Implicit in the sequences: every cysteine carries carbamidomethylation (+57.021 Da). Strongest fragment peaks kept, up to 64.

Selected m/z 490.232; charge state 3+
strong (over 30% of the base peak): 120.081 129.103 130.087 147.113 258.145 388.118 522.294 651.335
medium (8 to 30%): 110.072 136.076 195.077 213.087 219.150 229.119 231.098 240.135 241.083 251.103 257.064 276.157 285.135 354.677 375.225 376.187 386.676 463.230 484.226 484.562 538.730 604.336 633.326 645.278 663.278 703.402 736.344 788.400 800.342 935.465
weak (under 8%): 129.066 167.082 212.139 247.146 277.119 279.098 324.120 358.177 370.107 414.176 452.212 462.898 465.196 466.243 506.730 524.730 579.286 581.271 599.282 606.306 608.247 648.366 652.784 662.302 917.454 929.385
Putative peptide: EEM(+15.99)KFHEFVEK (very high)
Monoisotopic mass: 1467.6704 Da; Share of listed intensity explained: 75%; Protein match: Hypoxia-inducible factor 1-alpha inhibitor (HIF1AN, Q9NWT6); Position in protein: 121-131; Species: Homo sapiens; Residues whose order the peaks leave open: E1-K4
Labelled peaks: imm(H) at 110.072, imm(F) at 120.081, y1-H2O at 129.103, y1-NH3 at 130.087, y1 at 147.113, internal FV-CO at 219.150, internal VE at 229.119, a2 at 231.098, b2-H2O at 241.083, internal FV at 247.146, y2-H2O at 258.145, y2 at 276.157, internal EF at 277.119, internal FH at 285.135, internal EFV-H2O at 358.177, y3 at 375.225, internal EFV at 376.187, b3-H2O at 388.118, internal FHE at 414.176, b7-H2O++ at 465.196, precursor-H2O+++ at 484.226, precursor-NH3+++ at 484.562, y4 at 522.294, b8-H2O++ at 538.730, y5-H2O at 633.326, y5 at 651.335, b10-H2O++ at 652.784, b5-H2O at 663.278, y6 at 788.400, b6-H2O at 800.342, y7-H2O at 917.454, b7-H2O at 929.385, y7 at 935.465

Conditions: Sample organism: Homo sapiens. The protease used was trypsin. Fragmentation: HCD.